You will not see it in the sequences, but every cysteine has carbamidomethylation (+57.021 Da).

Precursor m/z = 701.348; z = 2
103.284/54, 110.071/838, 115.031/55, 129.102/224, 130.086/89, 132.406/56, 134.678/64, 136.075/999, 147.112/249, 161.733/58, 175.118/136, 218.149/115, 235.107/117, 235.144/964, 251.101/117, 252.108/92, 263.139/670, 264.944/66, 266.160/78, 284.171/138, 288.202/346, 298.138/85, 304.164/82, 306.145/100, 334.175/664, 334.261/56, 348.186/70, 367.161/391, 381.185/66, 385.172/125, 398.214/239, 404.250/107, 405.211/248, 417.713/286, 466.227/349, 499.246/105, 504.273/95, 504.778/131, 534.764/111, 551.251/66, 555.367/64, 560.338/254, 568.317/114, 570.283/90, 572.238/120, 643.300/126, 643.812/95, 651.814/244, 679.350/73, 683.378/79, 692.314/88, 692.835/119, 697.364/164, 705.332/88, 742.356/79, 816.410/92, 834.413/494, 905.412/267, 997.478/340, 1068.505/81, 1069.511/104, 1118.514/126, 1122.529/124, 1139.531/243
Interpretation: VYAAYHEAVNHK (0.99)
Mods: none
Calculated monoisotopic mass: 1400.6837 Da
Bond coverage: 11 of 11
Residues whose order the peaks leave open: none
Ion assignments: 147.112: y1, 284.171: y2, 398.214: y3, 568.317: y5, 697.364: y6, 834.413: y7, 417.713: y7²⁺, 997.478: y8, 499.246: y8²⁺, 1068.505: y9, 534.764: y9²⁺, 570.283: y10²⁺, 651.814: y11²⁺, 263.139: b2, 334.175: b3, 405.211: b4, 705.332: b6, 905.412: b8, 1118.514: b10, 129.102: y1-H2O, 130.086: y1-NH3, 266.160: y2-H2O, 381.185: y3-NH3, 679.350: y6-H2O, 816.410: y7-H2O, 1122.529: y10-NH3, 643.300: y11-NH3²⁺, 551.251: b10-NH3²⁺, 235.144: a2, 692.835: parent-NH3²⁺, 235.107: internal-YA, 252.108: internal-NH, 306.145: internal-YAA, 110.071: imm. H, 136.075: imm. Y, 1069.511: y9 13C

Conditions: Digestion protease: trypsin. The instrument used was Q Exactive.